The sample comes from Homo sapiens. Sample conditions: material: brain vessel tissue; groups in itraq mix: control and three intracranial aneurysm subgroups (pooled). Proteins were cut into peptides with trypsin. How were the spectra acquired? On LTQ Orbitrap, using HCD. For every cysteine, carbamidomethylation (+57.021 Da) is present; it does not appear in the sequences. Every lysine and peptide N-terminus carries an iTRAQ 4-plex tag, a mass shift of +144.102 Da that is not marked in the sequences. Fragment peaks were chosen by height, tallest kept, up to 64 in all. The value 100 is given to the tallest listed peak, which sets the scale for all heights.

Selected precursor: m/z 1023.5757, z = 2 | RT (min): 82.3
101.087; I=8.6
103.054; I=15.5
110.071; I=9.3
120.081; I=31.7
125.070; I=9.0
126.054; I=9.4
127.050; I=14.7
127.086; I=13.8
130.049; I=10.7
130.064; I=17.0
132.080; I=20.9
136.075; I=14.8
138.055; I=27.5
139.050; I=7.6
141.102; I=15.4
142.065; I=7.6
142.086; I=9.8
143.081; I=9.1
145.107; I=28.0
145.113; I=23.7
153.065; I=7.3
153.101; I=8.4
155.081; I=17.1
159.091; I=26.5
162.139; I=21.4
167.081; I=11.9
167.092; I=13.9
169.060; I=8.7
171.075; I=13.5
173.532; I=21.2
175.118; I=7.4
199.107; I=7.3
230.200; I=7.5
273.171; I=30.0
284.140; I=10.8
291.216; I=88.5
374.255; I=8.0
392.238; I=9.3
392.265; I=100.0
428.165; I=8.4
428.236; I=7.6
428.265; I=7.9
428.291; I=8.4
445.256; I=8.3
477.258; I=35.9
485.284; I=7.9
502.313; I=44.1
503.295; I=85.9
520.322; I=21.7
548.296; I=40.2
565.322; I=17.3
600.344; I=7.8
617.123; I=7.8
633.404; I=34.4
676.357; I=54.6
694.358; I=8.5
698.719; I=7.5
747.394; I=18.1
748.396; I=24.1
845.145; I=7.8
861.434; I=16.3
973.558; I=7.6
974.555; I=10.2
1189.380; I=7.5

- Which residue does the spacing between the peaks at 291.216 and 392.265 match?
  The distance between the peaks is 101.049, which fits the residue mass of threonine (T), 101.048.

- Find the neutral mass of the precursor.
  By the relation M = (m/z − 1.00728) × 2, M is 2045.137 Da.

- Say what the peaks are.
  y1+ (291.216); y2+ (392.265); y3+ (520.322); y4+ (633.404); y7+ (973.558); b1+ (273.171); b3+ (477.258); b4+ (548.296); b5+ (676.357); b6+ (747.394); b7+ (861.434); y2-H2O+ (374.255); y3-H2O+ (502.313); y3-NH3+ (503.295); a2+ (392.238); internal GP-CO (127.086); internal GP (155.081); internal PW (284.140); F immonium (120.081); W immonium (159.091)

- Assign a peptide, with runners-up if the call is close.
  QFGAQANVIGPWIQTK, firm

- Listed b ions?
  b1, b3, b4, b5, b6 and b7.

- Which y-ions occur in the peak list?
  y1, y2, y3, y4 and y7.

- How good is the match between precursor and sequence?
  Theory gives m/z 1023.5724; the error is then +3.3 ppm.